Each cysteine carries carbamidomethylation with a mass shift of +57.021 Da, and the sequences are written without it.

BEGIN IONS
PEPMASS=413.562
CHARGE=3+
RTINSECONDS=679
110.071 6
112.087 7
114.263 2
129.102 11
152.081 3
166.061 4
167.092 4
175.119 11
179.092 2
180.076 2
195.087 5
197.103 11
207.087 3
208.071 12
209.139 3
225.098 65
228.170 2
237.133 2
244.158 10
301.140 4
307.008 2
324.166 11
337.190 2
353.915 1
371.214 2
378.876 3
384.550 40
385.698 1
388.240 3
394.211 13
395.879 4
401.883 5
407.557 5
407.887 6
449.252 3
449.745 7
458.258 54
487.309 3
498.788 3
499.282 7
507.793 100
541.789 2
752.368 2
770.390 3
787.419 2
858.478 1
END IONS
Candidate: SHVKNGEVGRR
Estimated probability: 99%
PTMs: none; Elemental formula: C50H87N21O16; Monoisotopic mass: 1237.6640 Da; Matched intensity: 85%; Bonds covered: 8 of 10; Residues whose order the peaks leave open: G6-E7, G9-R10
Peaks accounted for: 110.071: H immonium; 112.087: R-NH3 immonium; 175.119: y1; 197.103: a2; 207.087: b2-H2O; 209.139: HV-CO internal; 225.098: b2; 228.170: VK internal; 237.133: HV internal; 244.158: y4++; 324.166: b3; 337.190: y6++; 371.214: y3-NH3; 384.550: y10+++; 385.698: y7-NH3++; 388.240: y3; 394.211: y7++; 407.557: prec-H2O+++; 407.887: prec-NH3+++; 449.252: y8-H2O++; 449.745: y8-NH3++; 458.258: y8++; 487.309: y4; 498.788: y9-H2O++; 499.282: y9-NH3++; 507.793: y9++; 752.368: b7; 770.390: y7-NH3; 787.419: y7

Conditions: The sample was taken from Homo sapiens. The sample: strain: HEK293T; material: cells. The enzyme used for digestion was trypsin. Fragmentation was done with HCD.